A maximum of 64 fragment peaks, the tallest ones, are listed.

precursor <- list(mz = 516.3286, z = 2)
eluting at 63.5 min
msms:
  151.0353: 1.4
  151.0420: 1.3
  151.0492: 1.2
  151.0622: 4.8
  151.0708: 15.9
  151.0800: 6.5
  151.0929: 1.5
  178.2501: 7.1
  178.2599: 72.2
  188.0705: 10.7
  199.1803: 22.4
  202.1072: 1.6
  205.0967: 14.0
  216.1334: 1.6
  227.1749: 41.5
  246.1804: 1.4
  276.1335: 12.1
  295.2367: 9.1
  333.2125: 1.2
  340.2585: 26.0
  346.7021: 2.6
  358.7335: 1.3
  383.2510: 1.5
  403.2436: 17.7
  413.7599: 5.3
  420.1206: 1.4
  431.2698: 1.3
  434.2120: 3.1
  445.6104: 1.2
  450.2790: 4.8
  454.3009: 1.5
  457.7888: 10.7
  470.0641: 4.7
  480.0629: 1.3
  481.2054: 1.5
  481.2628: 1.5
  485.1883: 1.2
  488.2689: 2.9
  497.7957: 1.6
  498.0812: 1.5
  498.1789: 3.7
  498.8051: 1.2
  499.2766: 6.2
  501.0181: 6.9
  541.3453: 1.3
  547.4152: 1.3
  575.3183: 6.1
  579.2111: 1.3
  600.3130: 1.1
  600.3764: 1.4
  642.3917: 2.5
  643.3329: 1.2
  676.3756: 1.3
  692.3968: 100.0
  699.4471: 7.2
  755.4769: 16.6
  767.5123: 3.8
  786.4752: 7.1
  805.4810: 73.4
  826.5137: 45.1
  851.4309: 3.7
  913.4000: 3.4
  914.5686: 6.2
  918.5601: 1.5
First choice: ILLPYVSKV, probability 0.99
Mods: none
Precursor error: -0.0 ppm
Explained intensity: 52%
Bond coverage: 7 of 8
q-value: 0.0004
Peak annotations: y6+ (692.40), y7+ (805.48), b2+ (227.17), b3+ (340.26), a2+ (199.18), y7++ (403.24), b8++ (457.79), b6+ (699.45), b7+ (786.48), b8+ (914.57), int PYVSK (575.32), y6++ (346.70), int SK (216.13), y8+ (918.56), b5+ (600.38), y2+ (246.18), y3+ (333.21)

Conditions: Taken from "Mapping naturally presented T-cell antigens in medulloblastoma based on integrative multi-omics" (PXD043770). Sample from Homo sapiens. Conditions of this sample: material: brain tumor tissue; clinical group: medulloblastoma; extract: HLA class I immunoprecipitation (W6/32). Proteolytic digestion was not part of the sample preparation. Precursors were fragmented using CID; instrument: Orbitrap Fusion Lumos.